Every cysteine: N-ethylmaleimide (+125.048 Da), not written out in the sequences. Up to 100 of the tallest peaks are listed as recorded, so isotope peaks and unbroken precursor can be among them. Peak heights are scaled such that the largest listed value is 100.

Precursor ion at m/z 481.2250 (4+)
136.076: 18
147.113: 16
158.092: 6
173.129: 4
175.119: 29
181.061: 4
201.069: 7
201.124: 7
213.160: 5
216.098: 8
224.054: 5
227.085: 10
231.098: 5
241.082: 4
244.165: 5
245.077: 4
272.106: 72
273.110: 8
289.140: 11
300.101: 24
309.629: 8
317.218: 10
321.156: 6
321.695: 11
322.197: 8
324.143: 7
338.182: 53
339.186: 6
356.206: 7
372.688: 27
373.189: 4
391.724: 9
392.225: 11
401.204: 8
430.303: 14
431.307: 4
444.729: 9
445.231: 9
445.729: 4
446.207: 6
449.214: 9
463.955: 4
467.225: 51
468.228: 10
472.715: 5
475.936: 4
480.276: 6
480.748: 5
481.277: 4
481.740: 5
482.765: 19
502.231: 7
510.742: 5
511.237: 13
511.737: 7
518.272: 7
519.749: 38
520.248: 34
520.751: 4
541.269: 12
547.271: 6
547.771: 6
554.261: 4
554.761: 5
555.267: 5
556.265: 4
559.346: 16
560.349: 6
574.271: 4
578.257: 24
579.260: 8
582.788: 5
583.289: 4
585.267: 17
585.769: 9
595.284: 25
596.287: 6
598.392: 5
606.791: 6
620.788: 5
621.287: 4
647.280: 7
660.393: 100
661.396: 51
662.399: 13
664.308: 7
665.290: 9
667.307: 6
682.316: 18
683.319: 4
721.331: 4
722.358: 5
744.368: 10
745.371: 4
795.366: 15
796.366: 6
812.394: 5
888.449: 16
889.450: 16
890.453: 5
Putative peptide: KFDEFQKDMASQEYR
Conf.: almost certain
Formula: C84H124N22O28S
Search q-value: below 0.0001
Protein's organism: Drosophila melanogaster
Annotation:
136.076 → immonium Y
158.092 → y1-17
175.119 → y1
289.140 → y4-18^2
321.156 → y2-17
338.182 → y2
339.186 → y2 M+1
446.207 → KDMA internal
449.214 → y3-18
467.225 → y3
468.228 → y3 M+1
502.231 → b4-18
510.742 → b8-18^2
511.237 → y12^3
519.749 → b8^2
520.248 → b8^2 M+1
520.751 → b8^2 M+2
578.257 → y4-17
579.260 → y4-17 M+1
585.267 → b9^2
585.769 → b9^2 M+1
595.284 → y4
596.287 → y4 M+1
620.788 → b10^2
621.287 → b10^2 M+1
664.308 → b11^2
665.290 → y5-17
667.307 → b5
682.316 → y5
683.319 → y5 M+1
795.366 → b6
796.366 → b6 M+1
Probably mixed in: ACTELGIK [z=2] - y1 147.113, b2 300.101, y3 317.218, y4 430.303, y5 559.346, y6 660.393, y7 888.449

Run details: The sample under study is from Drosophila melanogaster. Protease used: trypsin. Mass spectrometer: Q Exactive Plus. Fragmentation method: HCD.